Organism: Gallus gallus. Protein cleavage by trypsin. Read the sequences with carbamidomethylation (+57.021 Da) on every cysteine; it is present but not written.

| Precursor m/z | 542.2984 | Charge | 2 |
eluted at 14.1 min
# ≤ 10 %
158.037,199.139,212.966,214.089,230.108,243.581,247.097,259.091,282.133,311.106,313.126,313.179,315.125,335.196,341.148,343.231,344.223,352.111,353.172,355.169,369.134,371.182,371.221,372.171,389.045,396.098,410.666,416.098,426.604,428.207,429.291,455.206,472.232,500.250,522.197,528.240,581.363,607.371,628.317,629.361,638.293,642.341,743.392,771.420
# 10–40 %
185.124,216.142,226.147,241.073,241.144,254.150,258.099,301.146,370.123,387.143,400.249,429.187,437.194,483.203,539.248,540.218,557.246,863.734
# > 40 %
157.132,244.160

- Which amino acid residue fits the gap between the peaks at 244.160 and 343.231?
  The observed gap, 99.071, agrees with the residue mass of valine (V), 99.068.

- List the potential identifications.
    ALQEELGVPK: high

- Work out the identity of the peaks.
  157.132,a_2+
185.124,b_2+
226.147,y_2-H2O+
244.160,y_2+
313.179,b_3+
343.231,y_3+
353.172,int. LQE-H2O
369.134,int. QEE-H2O
371.182,int. LQE
372.171,int. EEL
387.143,int. QEE
400.249,y_4+
429.187,int. EELG
771.420,y_7+